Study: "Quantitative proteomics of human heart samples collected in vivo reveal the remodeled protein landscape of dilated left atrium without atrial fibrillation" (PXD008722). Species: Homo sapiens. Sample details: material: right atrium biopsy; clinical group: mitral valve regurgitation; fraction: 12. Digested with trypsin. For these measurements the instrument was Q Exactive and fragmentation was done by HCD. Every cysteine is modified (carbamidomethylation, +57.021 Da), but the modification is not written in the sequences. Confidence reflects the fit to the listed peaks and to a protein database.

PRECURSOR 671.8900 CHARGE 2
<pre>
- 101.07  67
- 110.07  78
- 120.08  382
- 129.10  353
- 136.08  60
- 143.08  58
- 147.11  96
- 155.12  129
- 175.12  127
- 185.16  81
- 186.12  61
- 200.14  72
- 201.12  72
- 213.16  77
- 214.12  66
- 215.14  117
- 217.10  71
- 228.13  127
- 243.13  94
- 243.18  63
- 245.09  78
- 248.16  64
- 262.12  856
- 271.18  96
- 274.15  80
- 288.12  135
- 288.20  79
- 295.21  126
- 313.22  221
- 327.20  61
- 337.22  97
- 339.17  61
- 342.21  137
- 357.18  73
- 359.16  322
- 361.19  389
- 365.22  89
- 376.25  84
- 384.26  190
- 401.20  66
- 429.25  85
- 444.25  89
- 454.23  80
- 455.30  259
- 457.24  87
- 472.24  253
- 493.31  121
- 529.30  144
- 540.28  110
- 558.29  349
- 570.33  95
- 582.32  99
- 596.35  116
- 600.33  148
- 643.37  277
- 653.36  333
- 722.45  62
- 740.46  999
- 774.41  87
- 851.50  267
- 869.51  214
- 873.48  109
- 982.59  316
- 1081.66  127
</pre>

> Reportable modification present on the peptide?
The answer is yes: deamidation on Q5.

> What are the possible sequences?
- FNVIQ(+0.98)PGPIKTK, near certain, 99%

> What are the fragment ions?
120.08 [imm F], 129.10 [y1-H2O], 147.11 [y1], 245.09 [b2-NH3], 248.16 [y2], 262.12 [b2], 327.20 [int. NVI], 361.19 [b3], 365.22 [int. PGPI], 376.25 [y3], 457.24 [b4-NH3], 493.31 [int. PGPIK], 722.45 [y7-H2O], 740.46 [y7], 851.50 [y8-H2O], 869.51 [y8], 982.59 [y9], 1081.66 [y10]

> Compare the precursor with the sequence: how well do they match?
Using the theoretical m/z of 671.8901, one obtains an error of -0.1 ppm.

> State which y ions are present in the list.
y1, y2, y3, y7, y8, y9 and y10.